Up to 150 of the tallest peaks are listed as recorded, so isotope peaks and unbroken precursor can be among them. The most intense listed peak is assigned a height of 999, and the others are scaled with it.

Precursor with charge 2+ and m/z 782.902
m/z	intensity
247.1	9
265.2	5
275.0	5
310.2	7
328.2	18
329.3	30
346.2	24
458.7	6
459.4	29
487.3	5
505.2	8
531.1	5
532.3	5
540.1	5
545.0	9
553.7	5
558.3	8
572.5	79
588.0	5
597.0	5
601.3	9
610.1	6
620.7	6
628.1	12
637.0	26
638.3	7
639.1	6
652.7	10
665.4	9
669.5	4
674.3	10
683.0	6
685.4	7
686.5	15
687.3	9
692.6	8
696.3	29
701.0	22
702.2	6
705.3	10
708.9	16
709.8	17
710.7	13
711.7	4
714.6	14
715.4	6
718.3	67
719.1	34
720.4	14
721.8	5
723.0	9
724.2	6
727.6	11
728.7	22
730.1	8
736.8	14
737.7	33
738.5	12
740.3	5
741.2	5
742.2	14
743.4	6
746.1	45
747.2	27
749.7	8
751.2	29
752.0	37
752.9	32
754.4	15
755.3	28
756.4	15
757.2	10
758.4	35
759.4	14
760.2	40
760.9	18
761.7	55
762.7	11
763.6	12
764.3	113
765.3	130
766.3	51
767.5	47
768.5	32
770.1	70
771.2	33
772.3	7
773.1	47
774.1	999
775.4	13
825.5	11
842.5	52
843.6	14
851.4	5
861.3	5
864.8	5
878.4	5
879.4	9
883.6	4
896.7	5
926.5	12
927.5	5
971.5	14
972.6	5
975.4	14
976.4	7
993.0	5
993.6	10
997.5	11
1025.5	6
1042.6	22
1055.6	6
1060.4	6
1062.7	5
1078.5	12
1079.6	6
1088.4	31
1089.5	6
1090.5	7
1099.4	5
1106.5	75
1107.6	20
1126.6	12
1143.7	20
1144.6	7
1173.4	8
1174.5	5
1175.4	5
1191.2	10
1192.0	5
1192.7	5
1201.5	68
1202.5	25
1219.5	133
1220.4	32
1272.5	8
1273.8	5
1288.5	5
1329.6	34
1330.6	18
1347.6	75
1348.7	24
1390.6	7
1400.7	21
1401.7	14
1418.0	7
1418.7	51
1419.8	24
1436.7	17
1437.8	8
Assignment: EYETAERNIIQAK
Est. probability: 99%
Modifications: none
Molecular formula: C67H109N19O24
Theoretical neutral mass: 1563.7893 Da
Share of listed intensity explained: 46%
Bonds covered: 8 of 12
Measured neutral mass: 1563.789 Da
Assignments: precursor-H2O++ 774.1, b10 1219.5, b11 1347.6, b9 1106.5, b10-H2O 1201.5, y12++ 718.3, y7 842.5, b11-H2O 1329.6, b10 iso1 1220.4, b9-H2O 1088.4, y4 459.4, y11++ 637.0, y3 346.2, b11 iso1 1348.7, y9 1042.6, b12-H2O 1400.7, y10 1143.7, b9 iso1 1107.6, y7 iso1 843.6, y10 iso1 1144.6

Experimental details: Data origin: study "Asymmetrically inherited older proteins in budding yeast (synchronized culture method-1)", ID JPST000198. organism=Saccharomyces cerevisiae. Sample details: material: daughter cells; treatment: alpha-factor synchronization; time: one cell cycle after G1 release; fraction: fraction 5. The proteins were cleaved with trypsin. MS used: LTQ Orbitrap. The fragment scans are low resolution (about ±0.5 m/z).